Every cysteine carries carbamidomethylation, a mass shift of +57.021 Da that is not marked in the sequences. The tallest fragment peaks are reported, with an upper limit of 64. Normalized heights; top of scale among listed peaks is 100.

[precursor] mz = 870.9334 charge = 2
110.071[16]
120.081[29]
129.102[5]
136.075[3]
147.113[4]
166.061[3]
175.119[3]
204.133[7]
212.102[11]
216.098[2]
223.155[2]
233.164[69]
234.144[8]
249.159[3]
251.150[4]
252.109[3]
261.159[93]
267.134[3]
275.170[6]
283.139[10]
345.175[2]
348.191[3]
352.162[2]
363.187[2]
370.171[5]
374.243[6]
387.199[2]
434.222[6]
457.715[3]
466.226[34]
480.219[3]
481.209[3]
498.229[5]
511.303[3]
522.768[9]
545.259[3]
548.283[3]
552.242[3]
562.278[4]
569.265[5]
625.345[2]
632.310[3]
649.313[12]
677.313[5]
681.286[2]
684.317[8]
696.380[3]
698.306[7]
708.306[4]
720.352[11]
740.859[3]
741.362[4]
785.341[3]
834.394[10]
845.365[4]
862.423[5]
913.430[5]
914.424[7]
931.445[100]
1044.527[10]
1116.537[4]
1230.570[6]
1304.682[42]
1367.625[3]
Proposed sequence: FIIHNALSHCCLAGK
Certainty: 0.99
Calculated monoisotopic mass: 1739.8600 Da
Bonds covered: 11 of 14
Observed mass: 1739.852 Da
Marked peaks:
- 147.113: y1 +K
- 204.133: y2 +G
- 275.170: y3 +A
- 548.283: y5 +CL
- 845.365: y7 +HC
- 1230.570: y11
- 1367.625: y12 +H
- 684.317: y12^2
- 740.859: y13^2 +I
- 261.159: b2 +FI
- 374.243: b3 +I
- 511.303: b4 +H
- 625.345: b5 +N
- 696.380: b6 +A
- 677.313: b11^2
- 129.102: y1-H2O
- 233.164: a2
- 862.423: precursor-NH3^2
- 223.155: IH-CO internal
- 251.150: IH internal
- 252.109: HN internal
- 110.071: H immonium
- 120.081: F immonium
- 741.362: y13^2 M+1

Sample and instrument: The sample is from Homo sapiens. Conditions of this sample: run type: fraction series; strain: MHCC97H; material: cells; health: hepatocellular carcinoma; method: Q Exactive, data-dependent LC-MS/MS. The data were collected using HCD fragmentation.